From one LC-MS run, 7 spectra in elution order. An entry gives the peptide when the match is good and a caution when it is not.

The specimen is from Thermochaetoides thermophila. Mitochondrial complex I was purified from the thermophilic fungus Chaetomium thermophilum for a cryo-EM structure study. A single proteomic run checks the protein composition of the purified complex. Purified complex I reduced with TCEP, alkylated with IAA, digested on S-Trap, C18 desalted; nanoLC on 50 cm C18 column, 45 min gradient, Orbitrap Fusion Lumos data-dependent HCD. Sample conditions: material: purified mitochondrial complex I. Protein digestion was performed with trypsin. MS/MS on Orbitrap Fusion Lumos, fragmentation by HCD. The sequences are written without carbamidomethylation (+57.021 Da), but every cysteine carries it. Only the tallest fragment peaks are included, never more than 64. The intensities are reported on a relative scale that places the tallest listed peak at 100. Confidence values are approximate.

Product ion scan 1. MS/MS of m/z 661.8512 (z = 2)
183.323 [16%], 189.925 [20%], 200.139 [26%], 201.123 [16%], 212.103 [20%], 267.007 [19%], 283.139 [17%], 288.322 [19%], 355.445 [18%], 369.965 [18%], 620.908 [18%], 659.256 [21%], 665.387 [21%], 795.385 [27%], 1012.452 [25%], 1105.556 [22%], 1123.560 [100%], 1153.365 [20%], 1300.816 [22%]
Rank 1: AKTNLDTEGFVK (toss-up)
Fragment assignments:
183.323 [16%] <?>, 189.925 [20%] <?>, 200.139 [26%] <b2+>, 201.123 [16%] <?>, 212.103 [20%] <?>, 267.007 [19%] <?>, 283.139 [17%] <?>, 288.322 [19%] <?>, 355.445 [18%] <?>, 369.965 [18%] <?>, 620.908 [18%] <?>, 659.256 [21%] <?>, 665.387 [21%] <?>, 795.385 [27%] <y7+>, 1012.452 [25%] <?>, 1105.556 [22%] <y10-H2O+>, 1123.560 [100%] <y10+>, 1153.365 [20%] <?>, 1300.816 [22%] <?>

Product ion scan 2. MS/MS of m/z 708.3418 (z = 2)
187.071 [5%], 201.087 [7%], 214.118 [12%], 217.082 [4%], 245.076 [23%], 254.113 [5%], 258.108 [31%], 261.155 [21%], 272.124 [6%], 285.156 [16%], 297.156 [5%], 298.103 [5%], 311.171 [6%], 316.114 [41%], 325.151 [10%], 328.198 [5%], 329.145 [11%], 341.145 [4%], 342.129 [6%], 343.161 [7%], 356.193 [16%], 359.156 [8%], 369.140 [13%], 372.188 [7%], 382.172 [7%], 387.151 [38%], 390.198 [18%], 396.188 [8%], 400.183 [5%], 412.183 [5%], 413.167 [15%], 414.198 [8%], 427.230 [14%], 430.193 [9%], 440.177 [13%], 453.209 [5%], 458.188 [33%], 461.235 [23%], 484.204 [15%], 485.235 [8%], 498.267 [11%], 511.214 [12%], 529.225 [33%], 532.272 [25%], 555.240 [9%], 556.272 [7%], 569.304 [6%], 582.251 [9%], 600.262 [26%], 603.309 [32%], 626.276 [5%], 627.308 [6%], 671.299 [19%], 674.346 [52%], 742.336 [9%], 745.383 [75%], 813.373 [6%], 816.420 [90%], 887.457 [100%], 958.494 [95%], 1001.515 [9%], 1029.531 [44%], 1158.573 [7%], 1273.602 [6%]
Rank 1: AADEAAAAAAAAAEGGK (near certain)
Fragment assignments:
187.071 [5%] <internal AD>, 201.087 [7%] <internal EA>, 214.118 [12%] <internal AAA>, 217.082 [4%] <internal DE-CO>, 245.076 [23%] <internal DE>, 254.113 [5%] <internal EAA-H2O>, 258.108 [31%] <b3+>, 261.155 [21%] <y3+>, 272.124 [6%] <internal EAA>, 285.156 [16%] <internal AAAA>, 297.156 [5%] <?>, 298.103 [5%] <internal ADE-H2O>, 311.171 [6%] <?>, 316.114 [41%] <internal ADE>, 325.151 [10%] <?>, 328.198 [5%] <?>, 329.145 [11%] <internal AAEG>, 341.145 [4%] <?>, 342.129 [6%] <?>, 343.161 [7%] <internal EAAA>, 356.193 [16%] <?>, 359.156 [8%] <a4+>, 369.140 [13%] <b4-H2O+>, 372.188 [7%] <y4-H2O+>, 382.172 [7%] <?>, 387.151 [38%] <b4+>, 390.198 [18%] <y4+>, 396.188 [8%] <?>, 400.183 [5%] <?>, 412.183 [5%] <?>, 413.167 [15%] <?>, 414.198 [8%] <?>, 427.230 [14%] <?>, 430.193 [9%] <a5+>, 440.177 [13%] <b5-H2O+>, 453.209 [5%] <?>, 458.188 [33%] <b5+>, 461.235 [23%] <y5+>, 484.204 [15%] <?>, 485.235 [8%] <?>, 498.267 [11%] <?>, 511.214 [12%] <b6-H2O+>, 529.225 [33%] <b6+>, 532.272 [25%] <y6+>, 555.240 [9%] <?>, 556.272 [7%] <?>, 569.304 [6%] <?>, 582.251 [9%] <b7-H2O+>, 600.262 [26%] <b7+>, 603.309 [32%] <y7+>, 626.276 [5%] <?>, 627.308 [6%] <?>, 671.299 [19%] <b8+>, 674.346 [52%] <y8+>, 742.336 [9%] <b9+>, 745.383 [75%] <y9+>, 813.373 [6%] <b10+>, 816.420 [90%] <y10+>, 887.457 [100%] <y11+>, 958.494 [95%] <y12+>, 1001.515 [9%] <?>, 1029.531 [44%] <y13+>, 1158.573 [7%] <y14+>, 1273.602 [6%] <y15+>

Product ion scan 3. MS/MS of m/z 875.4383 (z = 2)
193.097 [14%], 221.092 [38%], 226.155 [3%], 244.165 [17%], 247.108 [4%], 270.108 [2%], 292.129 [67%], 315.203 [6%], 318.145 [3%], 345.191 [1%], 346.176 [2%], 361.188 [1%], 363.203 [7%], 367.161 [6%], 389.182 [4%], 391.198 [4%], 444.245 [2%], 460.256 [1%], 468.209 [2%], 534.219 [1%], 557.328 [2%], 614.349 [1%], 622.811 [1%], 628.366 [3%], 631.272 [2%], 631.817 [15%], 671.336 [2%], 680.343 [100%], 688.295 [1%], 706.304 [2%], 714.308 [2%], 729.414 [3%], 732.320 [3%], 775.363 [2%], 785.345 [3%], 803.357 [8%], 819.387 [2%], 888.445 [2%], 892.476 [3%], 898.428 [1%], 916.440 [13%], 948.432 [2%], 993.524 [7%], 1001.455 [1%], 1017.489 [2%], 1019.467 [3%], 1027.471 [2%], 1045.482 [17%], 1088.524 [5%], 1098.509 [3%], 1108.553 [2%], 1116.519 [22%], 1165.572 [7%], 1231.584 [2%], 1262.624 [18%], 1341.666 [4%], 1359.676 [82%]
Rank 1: GYAVPPGDTYTAIEAPK (near certain)
Fragment assignments:
193.097 [14%] <a2+>, 221.092 [38%] <b2+>, 226.155 [3%] <y2-H2O+>, 244.165 [17%] <y2+>, 247.108 [4%] <?>, 270.108 [2%] <internal PGD>, 292.129 [67%] <b3+>, 315.203 [6%] <y3+>, 318.145 [3%] <?>, 345.191 [1%] <?>, 346.176 [2%] <?>, 361.188 [1%] <?>, 363.203 [7%] <a4+>, 367.161 [6%] <internal PPGD>, 389.182 [4%] <?>, 391.198 [4%] <b4+>, 444.245 [2%] <y4+>, 460.256 [1%] <?>, 468.209 [2%] <internal PPGDT>, 534.219 [1%] <internal PGDTY>, 557.328 [2%] <y5+>, 614.349 [1%] <?>, 622.811 [1%] <y12-H2O++>, 628.366 [3%] <y6+>, 631.272 [2%] <internal PPGDTY>, 631.817 [15%] <y12++>, 671.336 [2%] <y13-H2O++>, 680.343 [100%] <y13++>, 688.295 [1%] <?>, 706.304 [2%] <?>, 714.308 [2%] <?>, 729.414 [3%] <y7+>, 732.320 [3%] <?>, 775.363 [2%] <?>, 785.345 [3%] <?>, 803.357 [8%] <?>, 819.387 [2%] <?>, 888.445 [2%] <?>, 892.476 [3%] <y8+>, 898.428 [1%] <?>, 916.440 [13%] <?>, 948.432 [2%] <?>, 993.524 [7%] <y9+>, 1001.455 [1%] <?>, 1017.489 [2%] <?>, 1019.467 [3%] <?>, 1027.471 [2%] <?>, 1045.482 [17%] <?>, 1088.524 [5%] <?>, 1098.509 [3%] <?>, 1108.553 [2%] <y10+>, 1116.519 [22%] <?>, 1165.572 [7%] <y11+>, 1231.584 [2%] <?>, 1262.624 [18%] <y12+>, 1341.666 [4%] <y13-H2O+>, 1359.676 [82%] <y13+>

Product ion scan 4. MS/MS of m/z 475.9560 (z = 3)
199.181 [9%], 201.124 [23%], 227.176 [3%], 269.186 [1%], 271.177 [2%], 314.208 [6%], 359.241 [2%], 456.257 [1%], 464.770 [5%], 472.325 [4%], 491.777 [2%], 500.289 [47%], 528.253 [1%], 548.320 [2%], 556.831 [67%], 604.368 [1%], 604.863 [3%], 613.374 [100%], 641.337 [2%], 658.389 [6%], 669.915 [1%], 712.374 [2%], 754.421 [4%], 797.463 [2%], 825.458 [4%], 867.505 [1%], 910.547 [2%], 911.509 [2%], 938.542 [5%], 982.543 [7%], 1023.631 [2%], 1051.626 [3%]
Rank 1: SLLIANRGEIALR (near certain)
Fragment assignments:
199.181 [9%] <internal LL-CO>, 201.124 [23%] <b2+>, 227.176 [3%] <internal LL>, 269.186 [1%] <?>, 271.177 [2%] <y2-NH3+>, 314.208 [6%] <b3+>, 359.241 [2%] <y3+>, 456.257 [1%] <y8-NH3++>, 464.770 [5%] <y8++>, 472.325 [4%] <y4+>, 491.777 [2%] <y9-NH3++>, 500.289 [47%] <y9++>, 528.253 [1%] <?>, 548.320 [2%] <y10-NH3++>, 556.831 [67%] <y10++>, 604.368 [1%] <y11-H2O++>, 604.863 [3%] <y11-NH3++>, 613.374 [100%] <y11++>, 641.337 [2%] <?>, 658.389 [6%] <y6+>, 669.915 [1%] <y12++>, 712.374 [2%] <?>, 754.421 [4%] <?>, 797.463 [2%] <y7-NH3+>, 825.458 [4%] <?>, 867.505 [1%] <?>, 910.547 [2%] <?>, 911.509 [2%] <y8-NH3+>, 938.542 [5%] <?>, 982.543 [7%] <y9-NH3+>, 1023.631 [2%] <?>, 1051.626 [3%] <?>

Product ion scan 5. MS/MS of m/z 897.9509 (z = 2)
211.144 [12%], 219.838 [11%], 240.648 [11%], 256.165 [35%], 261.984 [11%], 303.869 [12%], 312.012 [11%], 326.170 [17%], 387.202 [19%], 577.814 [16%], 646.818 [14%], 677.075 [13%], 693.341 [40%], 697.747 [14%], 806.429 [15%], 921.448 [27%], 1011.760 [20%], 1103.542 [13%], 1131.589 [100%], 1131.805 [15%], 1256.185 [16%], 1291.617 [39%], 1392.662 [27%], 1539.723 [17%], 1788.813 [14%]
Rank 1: VGVFTCPIDISQTETK (very likely)
Fragment assignments:
211.144 [12%] <internal PI>, 219.838 [11%] <?>, 240.648 [11%] <?>, 256.165 [35%] <b3+>, 261.984 [11%] <?>, 303.869 [12%] <?>, 312.012 [11%] <?>, 326.170 [17%] <internal PID>, 387.202 [19%] <?>, 577.814 [16%] <?>, 646.818 [14%] <?>, 677.075 [13%] <?>, 693.341 [40%] <y6+>, 697.747 [14%] <?>, 806.429 [15%] <y7+>, 921.448 [27%] <y8+>, 1011.760 [20%] <?>, 1103.542 [13%] <?>, 1131.589 [100%] <y10+>, 1131.805 [15%] <?>, 1256.185 [16%] <?>, 1291.617 [39%] <y11+>, 1392.662 [27%] <y12+>, 1539.723 [17%] <y13+>, 1788.813 [14%] <?>

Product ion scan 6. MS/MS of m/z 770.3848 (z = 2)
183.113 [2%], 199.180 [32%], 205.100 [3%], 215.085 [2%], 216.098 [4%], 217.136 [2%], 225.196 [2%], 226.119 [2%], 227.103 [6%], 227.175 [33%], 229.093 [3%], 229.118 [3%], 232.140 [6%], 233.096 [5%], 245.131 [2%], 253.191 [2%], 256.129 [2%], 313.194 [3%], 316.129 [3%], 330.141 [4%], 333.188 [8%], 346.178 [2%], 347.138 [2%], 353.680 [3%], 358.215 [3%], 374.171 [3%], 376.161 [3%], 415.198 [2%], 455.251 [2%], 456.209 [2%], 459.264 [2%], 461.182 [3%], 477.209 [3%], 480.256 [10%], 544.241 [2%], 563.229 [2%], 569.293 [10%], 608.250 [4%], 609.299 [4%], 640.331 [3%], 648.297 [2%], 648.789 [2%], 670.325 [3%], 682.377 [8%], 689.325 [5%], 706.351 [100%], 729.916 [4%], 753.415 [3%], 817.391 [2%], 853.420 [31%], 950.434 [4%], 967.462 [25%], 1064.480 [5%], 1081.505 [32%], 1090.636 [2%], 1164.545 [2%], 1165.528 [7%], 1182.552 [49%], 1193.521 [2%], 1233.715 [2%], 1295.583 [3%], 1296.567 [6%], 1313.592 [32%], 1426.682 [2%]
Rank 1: LLMTNNFPEFTGR (near certain)
Fragment assignments:
183.113 [2%] <?>, 199.180 [32%] <a2+>, 205.100 [3%] <internal MT-CO>, 215.085 [2%] <internal MT-H2O>, 216.098 [4%] <internal TN>, 217.136 [2%] <internal LM-CO>, 225.196 [2%] <?>, 226.119 [2%] <?>, 227.103 [6%] <internal PE>, 227.175 [33%] <b2+>, 229.093 [3%] <internal NN>, 229.118 [3%] <?>, 232.140 [6%] <y2+>, 233.096 [5%] <internal MT>, 245.131 [2%] <internal LM>, 253.191 [2%] <?>, 256.129 [2%] <?>, 313.194 [3%] <?>, 316.129 [3%] <?>, 330.141 [4%] <internal TNN>, 333.188 [8%] <y3+>, 346.178 [2%] <internal LMT>, 347.138 [2%] <internal MTN>, 353.680 [3%] <y6++>, 358.215 [3%] <b3+>, 374.171 [3%] <internal FPE>, 376.161 [3%] <internal NNF>, 415.198 [2%] <?>, 455.251 [2%] <?>, 456.209 [2%] <?>, 459.264 [2%] <b4+>, 461.182 [3%] <internal MTNN>, 477.209 [3%] <internal TNNF>, 480.256 [10%] <y4+>, 544.241 [2%] <?>, 563.229 [2%] <?>, 569.293 [10%] <?>, 608.250 [4%] <?>, 609.299 [4%] <y5+>, 640.331 [3%] <?>, 648.297 [2%] <y11-H2O++>, 648.789 [2%] <y11-NH3++>, 670.325 [3%] <b6-NH3+>, 682.377 [8%] <?>, 689.325 [5%] <y6-NH3+>, 706.351 [100%] <y6+>, 729.916 [4%] <?>, 753.415 [3%] <?>, 817.391 [2%] <b7-NH3+>, 853.420 [31%] <y7+>, 950.434 [4%] <y8-NH3+>, 967.462 [25%] <y8+>, 1064.480 [5%] <y9-NH3+>, 1081.505 [32%] <y9+>, 1090.636 [2%] <?>, 1164.545 [2%] <y10-H2O+>, 1165.528 [7%] <y10-NH3+>, 1182.552 [49%] <y10+>, 1193.521 [2%] <?>, 1233.715 [2%] <?>, 1295.583 [3%] <y11-H2O+>, 1296.567 [6%] <y11-NH3+>, 1313.592 [32%] <y11+>, 1426.682 [2%] <y12+>

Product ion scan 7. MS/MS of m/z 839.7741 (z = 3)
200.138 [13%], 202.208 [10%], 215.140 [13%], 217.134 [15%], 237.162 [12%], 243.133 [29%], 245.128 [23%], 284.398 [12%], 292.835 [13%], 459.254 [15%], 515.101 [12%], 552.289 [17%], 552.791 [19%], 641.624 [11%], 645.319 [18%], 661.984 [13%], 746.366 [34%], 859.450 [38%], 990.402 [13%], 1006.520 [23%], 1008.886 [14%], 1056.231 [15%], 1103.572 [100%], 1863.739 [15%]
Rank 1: IELSSSLQTDINLPFITADASGPK (very likely)
Fragment assignments:
200.138 [13%] <?>, 202.208 [10%] <?>, 215.140 [13%] <a2+>, 217.134 [15%] <internal PF-CO>, 237.162 [12%] <?>, 243.133 [29%] <b2+>, 245.128 [23%] <internal PF>, 284.398 [12%] <?>, 292.835 [13%] <?>, 459.254 [15%] <y5+>, 515.101 [12%] <?>, 552.289 [17%] <y11++>, 552.791 [19%] <y11++ 13C>, 641.624 [11%] <?>, 645.319 [18%] <y7+>, 661.984 [13%] <?>, 746.366 [34%] <y8+>, 859.450 [38%] <y9+>, 990.402 [13%] <?>, 1006.520 [23%] <y10+>, 1008.886 [14%] <?>, 1056.231 [15%] <?>, 1103.572 [100%] <y11+>, 1863.739 [15%] <?>